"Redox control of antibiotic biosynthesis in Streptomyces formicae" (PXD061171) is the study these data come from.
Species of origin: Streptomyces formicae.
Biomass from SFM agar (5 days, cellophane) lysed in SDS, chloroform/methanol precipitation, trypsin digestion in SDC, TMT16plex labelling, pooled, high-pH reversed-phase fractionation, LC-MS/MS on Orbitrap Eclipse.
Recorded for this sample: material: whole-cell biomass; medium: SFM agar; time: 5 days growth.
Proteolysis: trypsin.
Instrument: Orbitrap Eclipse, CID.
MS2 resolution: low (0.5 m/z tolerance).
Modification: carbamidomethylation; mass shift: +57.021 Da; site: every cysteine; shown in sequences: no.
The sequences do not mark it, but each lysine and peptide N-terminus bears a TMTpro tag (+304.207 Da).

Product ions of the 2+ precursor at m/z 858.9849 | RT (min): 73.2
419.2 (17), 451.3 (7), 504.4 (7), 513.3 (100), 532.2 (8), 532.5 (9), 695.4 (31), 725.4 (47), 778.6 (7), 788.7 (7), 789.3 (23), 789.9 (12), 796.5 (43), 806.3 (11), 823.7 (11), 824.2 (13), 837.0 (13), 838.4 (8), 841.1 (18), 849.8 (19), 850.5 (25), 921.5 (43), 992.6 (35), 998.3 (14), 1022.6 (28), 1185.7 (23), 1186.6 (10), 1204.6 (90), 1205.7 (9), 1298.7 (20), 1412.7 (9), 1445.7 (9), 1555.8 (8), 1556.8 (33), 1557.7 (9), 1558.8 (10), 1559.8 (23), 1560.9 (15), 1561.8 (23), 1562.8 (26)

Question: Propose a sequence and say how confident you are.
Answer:
#1 NLYTPVPDGLAPR [confident]

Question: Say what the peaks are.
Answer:
mz,ion
419.2,b1
504.4,a2
513.3,y5
532.5,b2
695.4,b3
725.4,y7
778.6,b4-H2O
796.5,b4
849.8,p-H2O 2+
921.5,y9
992.6,b6
1022.6,y10
1185.7,y11
1186.6,y11 M+1
1204.6,b8
1205.7,b8 M+1
1298.7,y12
1445.7,b11

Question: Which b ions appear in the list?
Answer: b1, b2, b3, b4, b6, b8 and b11.

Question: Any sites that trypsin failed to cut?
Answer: None were missed.

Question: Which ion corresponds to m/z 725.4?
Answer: At m/z 725.4: y7, corresponding to the last 7 residues (PDGLAPR), charge 1+.

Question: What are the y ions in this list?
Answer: y5, y7, y9, y10, y11 and y12.